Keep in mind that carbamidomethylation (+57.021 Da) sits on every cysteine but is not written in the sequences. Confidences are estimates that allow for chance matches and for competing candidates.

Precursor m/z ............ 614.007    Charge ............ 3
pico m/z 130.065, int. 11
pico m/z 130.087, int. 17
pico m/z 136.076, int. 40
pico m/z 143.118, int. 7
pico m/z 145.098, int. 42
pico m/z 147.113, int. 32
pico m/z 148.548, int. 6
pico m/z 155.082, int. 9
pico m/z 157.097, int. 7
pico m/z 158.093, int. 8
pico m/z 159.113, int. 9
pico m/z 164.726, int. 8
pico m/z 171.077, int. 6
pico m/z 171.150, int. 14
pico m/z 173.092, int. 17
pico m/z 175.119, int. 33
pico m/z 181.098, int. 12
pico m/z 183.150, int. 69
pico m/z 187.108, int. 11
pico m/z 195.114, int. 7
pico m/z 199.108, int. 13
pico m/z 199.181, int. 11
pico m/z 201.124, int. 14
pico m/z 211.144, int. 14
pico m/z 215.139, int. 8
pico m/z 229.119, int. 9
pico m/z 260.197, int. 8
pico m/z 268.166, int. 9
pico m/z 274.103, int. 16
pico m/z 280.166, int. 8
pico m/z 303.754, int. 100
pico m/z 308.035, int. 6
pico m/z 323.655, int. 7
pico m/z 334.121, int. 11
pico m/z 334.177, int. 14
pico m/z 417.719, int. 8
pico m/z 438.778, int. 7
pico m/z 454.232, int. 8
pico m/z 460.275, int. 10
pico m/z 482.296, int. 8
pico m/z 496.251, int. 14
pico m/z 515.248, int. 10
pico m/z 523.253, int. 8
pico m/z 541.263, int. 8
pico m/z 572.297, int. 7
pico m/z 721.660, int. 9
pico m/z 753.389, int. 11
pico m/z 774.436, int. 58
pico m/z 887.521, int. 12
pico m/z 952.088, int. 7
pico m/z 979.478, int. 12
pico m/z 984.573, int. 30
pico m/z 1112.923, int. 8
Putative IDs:
* TASADLPTVPLGSAVEAIK, 0.90
Molecular formula: C81H138N20O28
Bonds covered: 7 of 18
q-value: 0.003
Neutral mass: 1838.999 Da
Peaks accounted for: y1-NH3 (130.087); a2 (145.098); y1 (147.113); b2-H2O (155.082); b2 (173.092); y2 (260.197); int PLG (268.166); int SAD (274.103); y4 (460.275); b6-H2O (541.263); y8 (774.436); y9 (887.521); y10 (984.573)

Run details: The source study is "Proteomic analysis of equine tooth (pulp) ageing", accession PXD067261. Sample species: Equus caballus. Sample details: material: dental pulp of cheek tooth; extract: guanidine hydrochloride extract. enzyme=trypsin. Acquisition instrument: Q Exactive HF.